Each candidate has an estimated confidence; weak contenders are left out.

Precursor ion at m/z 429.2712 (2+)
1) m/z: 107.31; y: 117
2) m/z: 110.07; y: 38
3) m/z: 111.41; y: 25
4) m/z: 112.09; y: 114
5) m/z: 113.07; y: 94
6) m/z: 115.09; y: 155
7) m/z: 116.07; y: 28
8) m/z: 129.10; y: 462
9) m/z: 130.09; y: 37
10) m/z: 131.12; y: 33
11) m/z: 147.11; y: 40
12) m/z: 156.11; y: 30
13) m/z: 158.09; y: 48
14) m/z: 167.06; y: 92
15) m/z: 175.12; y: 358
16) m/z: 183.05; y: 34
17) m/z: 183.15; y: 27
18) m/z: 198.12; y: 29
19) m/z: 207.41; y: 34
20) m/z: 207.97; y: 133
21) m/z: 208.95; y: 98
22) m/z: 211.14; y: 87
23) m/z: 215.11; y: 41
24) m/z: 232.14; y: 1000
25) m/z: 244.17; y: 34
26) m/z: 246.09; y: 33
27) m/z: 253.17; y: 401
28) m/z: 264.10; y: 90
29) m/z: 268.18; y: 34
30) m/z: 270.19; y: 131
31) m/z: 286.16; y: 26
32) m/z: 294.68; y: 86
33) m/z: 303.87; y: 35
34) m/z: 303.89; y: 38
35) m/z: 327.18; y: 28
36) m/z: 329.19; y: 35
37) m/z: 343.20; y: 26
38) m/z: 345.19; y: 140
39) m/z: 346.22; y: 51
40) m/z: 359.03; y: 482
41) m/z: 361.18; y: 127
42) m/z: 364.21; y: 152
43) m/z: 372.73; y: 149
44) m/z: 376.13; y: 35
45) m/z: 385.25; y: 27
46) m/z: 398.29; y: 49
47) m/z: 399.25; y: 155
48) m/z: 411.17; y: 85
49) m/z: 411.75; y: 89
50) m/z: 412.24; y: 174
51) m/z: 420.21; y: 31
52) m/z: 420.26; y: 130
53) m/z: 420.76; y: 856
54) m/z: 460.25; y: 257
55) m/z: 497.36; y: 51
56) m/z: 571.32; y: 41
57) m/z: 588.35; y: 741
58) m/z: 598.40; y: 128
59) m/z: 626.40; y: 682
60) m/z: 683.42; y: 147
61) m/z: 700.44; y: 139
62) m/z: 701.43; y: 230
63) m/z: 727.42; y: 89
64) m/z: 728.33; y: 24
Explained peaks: 175.12 y1; 232.14 y2; 361.18 y3; 460.25 y4; 588.35 y5; 294.68 y5++; 372.73 y6++; 270.19 b2; 398.29 b3; 497.36 b4; 626.40 b5; 683.42 b6; 158.09 y1-NH3; 215.11 y2-NH3; 571.32 y5-NH3; 286.16 y5-NH3++; 727.42 y6-NH3; 364.21 y6-NH3++; 253.17 b2-NH3; 598.40 a5; 420.26 prec-H2O++; 420.76 prec-NH3++; 112.09 imm(R-NH3)
Likeliest peptide: LRKVEGR, confident, 99%
Modified residues: none
Formula: C36H68N14O10
Precursor mass error: +4.1 ppm
Matched intensity: 62%
Order not shown by the fragments: none

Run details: Organism of origin: Homo sapiens. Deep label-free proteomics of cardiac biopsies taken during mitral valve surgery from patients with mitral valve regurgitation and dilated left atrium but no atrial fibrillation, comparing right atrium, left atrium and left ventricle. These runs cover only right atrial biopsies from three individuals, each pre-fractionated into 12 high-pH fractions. The peptides result from digestion with trypsin. For these measurements the instrument was Q Exactive and fragmentation was done by HCD.